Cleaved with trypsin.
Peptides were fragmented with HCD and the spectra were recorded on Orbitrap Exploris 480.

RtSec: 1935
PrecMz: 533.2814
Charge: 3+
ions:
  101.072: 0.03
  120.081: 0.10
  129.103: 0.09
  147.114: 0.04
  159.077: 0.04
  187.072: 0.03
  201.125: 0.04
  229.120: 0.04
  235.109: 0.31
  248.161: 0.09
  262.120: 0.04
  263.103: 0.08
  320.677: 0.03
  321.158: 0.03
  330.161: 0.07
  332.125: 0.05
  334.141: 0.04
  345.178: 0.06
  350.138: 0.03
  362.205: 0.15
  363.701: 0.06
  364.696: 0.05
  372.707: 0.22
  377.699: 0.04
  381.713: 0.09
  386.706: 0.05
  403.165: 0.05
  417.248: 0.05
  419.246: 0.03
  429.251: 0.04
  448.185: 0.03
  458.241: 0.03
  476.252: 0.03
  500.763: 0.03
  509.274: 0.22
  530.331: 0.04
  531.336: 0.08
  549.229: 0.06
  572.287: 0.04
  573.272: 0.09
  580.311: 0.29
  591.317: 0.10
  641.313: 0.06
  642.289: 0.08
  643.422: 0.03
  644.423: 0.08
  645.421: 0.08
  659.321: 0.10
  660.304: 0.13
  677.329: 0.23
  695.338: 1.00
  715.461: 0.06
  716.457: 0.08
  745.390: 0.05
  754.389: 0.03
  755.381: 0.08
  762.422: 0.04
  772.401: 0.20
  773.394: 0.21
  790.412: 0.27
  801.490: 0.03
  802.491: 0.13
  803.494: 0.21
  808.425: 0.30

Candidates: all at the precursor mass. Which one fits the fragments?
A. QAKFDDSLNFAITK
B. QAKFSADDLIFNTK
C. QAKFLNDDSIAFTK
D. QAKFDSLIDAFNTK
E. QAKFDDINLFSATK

Answer: D, QAKFDSLIDAFNTK.

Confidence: 99%
Assigned peaks:
a1 101.072
immonium F 120.081
y1-H2O 129.103
y1 147.114
int. DA-CO 159.077
int. DA 187.072
int. SL 201.125
int. ID 229.120
y2 248.161
int. FN 262.120
b6-H2O²⁺ 330.161
int. DAF 334.141
y3-NH3 345.178
y3 362.205
b7-H2O²⁺ 386.706
int. DAFN 448.185
b4-NH3 458.241
b9-H2O²⁺ 500.763
y4 509.274
b5-H2O 572.287
b5-NH3 573.272
y5 580.311
b6-H2O 659.321
b6-NH3 660.304
b6 677.329
y6 695.338
a7 762.422
b7-H2O 772.401
b7 790.412
y7 808.425
Further peaks fit a co-eluting peptide: DFSALIAQAK/2 at m/z 532.30, with b2 263.103, b3 350.138, y4 417.248, y5 530.331, y8 801.490